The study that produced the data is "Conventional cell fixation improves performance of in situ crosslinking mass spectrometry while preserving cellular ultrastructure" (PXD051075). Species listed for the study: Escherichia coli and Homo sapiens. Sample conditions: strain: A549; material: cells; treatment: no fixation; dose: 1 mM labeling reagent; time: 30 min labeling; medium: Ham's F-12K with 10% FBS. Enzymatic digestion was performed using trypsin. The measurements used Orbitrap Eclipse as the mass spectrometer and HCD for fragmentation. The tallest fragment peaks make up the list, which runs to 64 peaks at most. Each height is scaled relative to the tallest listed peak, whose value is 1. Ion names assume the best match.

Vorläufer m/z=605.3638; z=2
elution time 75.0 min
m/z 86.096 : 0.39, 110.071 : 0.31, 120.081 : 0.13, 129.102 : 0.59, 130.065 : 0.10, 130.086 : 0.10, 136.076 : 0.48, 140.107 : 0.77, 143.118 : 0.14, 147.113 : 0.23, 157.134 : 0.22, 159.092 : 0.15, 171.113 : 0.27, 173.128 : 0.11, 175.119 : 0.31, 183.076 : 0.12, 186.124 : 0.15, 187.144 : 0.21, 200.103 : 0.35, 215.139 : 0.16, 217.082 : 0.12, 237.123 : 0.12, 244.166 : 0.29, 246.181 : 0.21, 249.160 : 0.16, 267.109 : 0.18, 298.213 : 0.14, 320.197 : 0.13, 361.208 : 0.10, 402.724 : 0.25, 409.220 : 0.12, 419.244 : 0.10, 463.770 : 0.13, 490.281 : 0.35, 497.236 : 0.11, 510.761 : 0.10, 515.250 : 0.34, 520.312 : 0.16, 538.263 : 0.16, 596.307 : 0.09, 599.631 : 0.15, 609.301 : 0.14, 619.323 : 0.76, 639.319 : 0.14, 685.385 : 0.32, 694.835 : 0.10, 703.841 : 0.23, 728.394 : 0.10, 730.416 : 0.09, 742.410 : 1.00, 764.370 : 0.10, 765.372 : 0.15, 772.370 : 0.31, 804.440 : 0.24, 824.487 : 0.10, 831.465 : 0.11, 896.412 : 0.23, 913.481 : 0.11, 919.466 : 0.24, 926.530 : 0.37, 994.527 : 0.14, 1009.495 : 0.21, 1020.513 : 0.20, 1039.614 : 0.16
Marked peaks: {"147.113": "y1", "246.181": "y2", "361.208": "y3", "685.385": "y6", "742.410": "y7", "926.530": "y8", "463.770": "y8^2", "1039.614": "y9", "520.312": "y9^2", "171.113": "b2", "129.102": "y1-H2O", "130.086": "y1-NH3", "143.118": "a2", "86.096": "immonium L/I"}
Candidate sequences:
1. VALK(+56.03)GPQVDVK (fairly confident)
Chemical formula: C55H96N14O16 | Monoisotopic mass: 1208.7129 Da | Precursor mass error: +0.1 ppm | From protein: Protein AHNAK2 (AHNAK2, Q8IVF2) | Species: Homo sapiens